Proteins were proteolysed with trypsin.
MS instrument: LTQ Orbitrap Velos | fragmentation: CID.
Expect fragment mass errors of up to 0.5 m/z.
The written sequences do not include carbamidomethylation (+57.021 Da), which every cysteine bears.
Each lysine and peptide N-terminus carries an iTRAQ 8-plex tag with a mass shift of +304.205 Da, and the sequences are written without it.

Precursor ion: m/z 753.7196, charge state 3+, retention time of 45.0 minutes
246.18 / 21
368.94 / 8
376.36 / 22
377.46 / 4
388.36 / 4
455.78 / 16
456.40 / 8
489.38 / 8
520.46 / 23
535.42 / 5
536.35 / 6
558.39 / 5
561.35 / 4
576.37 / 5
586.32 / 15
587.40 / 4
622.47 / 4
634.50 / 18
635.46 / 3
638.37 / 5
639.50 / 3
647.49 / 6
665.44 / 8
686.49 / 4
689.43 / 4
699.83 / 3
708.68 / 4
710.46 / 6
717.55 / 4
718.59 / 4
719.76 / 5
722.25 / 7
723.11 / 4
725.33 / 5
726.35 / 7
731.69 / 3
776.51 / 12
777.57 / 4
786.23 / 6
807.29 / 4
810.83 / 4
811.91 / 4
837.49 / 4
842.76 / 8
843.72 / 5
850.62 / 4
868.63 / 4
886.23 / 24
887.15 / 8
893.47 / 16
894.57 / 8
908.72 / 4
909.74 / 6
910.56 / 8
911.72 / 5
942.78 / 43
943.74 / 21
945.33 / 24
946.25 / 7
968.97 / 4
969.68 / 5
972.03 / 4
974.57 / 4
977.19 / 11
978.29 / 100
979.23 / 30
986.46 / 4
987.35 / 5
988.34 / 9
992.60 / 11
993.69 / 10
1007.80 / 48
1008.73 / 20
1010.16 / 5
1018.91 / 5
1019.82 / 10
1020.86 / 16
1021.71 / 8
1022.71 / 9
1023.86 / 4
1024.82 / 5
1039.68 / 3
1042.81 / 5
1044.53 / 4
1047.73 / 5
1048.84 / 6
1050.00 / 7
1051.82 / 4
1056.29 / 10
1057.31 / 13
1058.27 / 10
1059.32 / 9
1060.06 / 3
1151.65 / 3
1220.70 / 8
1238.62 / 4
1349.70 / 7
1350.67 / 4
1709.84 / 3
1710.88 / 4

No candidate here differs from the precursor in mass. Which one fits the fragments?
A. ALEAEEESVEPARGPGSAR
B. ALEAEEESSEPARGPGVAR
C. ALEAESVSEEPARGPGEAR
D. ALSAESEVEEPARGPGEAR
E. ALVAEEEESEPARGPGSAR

ALSAESEVEEPARGPGEAR, labeled D. A count of matched b and y ions gives 11 for A, 9 for B, 17 for C, 22 for D and 9 for E.

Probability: 99%
Identified fragments: 246.18 y2; 586.32 y6; 910.56 y9; 455.78 y9^2; 1039.68 y10; 520.46 y10^2; 634.50 y12^2; 886.23 y17^2; 942.78 y18^2; 376.36 b1; 489.38 b2; 647.49 b4; 776.51 b5; 992.60 b7; 1220.70 b9; 1349.70 b10; 837.49 b13^2; 1007.80 b17^2; 893.47 y9-NH3; 1151.65 y11-NH3; 558.39 b3-H2O; 974.57 b7-H2O; 377.46 b1 13C; 587.40 y6 13C; 777.57 b5 13C; 894.57 y9-NH3 13C; 911.72 y9 13C; 1350.67 b10 13C